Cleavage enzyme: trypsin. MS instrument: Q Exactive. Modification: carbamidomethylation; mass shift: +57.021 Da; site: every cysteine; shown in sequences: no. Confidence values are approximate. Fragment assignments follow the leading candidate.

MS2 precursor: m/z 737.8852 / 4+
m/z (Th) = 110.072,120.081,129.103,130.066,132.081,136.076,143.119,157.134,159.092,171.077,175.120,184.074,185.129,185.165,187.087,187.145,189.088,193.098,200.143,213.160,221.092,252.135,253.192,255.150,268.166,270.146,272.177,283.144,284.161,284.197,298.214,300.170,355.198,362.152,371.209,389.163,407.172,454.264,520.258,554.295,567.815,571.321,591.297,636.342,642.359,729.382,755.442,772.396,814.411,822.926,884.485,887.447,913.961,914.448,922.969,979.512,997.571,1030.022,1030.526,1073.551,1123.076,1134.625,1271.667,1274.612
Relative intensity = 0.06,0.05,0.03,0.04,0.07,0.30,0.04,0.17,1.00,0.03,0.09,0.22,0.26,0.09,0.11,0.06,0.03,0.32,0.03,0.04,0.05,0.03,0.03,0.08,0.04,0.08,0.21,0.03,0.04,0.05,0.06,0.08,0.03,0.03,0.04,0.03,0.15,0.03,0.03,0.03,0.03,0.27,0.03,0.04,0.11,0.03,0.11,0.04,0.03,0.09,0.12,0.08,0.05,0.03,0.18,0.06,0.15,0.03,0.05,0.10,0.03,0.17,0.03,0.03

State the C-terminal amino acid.
Arginine, symbol R.

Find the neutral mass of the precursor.
2947.512 Da, the result of (m/z minus 1.00728) times 4.

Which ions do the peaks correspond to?
175.120 -> y1, 571.321 -> y5, 642.359 -> y6, 755.442 -> y7, 884.485 -> y8, 997.571 -> y9, 1134.625 -> y10, 567.815 -> y10++, 636.342 -> y11++, 772.396 -> y14++, 822.926 -> y15++, 887.447 -> y16++, 922.969 -> y17++, 979.512 -> y18++, 1030.022 -> y19++, 1073.551 -> y20++, 1123.076 -> y21++, 221.092 -> b2, 407.172 -> b3, 520.258 -> b4, 591.297 -> b5, 554.295 -> y5-NH3, 814.411 -> y15-NH3++, 913.961 -> y17-H2O++, 914.448 -> y17-NH3++, 389.163 -> b3-H2O, 193.098 -> a2, 157.134 -> int. IA-CO, 171.077 -> int. ST-H2O, 185.129 -> int. IA, 185.165 -> int. IV-CO, 189.088 -> int. ST, 213.160 -> int. IV, 268.166 -> int. PGI, 272.177 -> int. WI-CO, 284.197 -> int. AIV, 298.214 -> int. IAI, 300.170 -> int. WI, 371.209 -> int. WIA, 110.072 -> Imm-H, 136.076 -> Imm-Y, 159.092 -> Imm-W, 1030.526 -> y19++ 13C

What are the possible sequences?
GYWIAIVSTIAETSANHHLELAPGIER
Match confidence: almost certain
Alternatives: none found

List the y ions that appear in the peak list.
y1, y5, y6, y7, y8, y9, y10, y11, y14, y15, y16, y17, y18, y19, y20 and y21.

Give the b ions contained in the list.
b2, b3, b4 and b5.

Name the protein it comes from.
Rab GDP dissociation inhibitor (NCU05288, Q7S909), residues 367 to 393.

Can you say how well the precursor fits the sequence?
Calculated m/z 737.8871 implies an error of -2.5 ppm.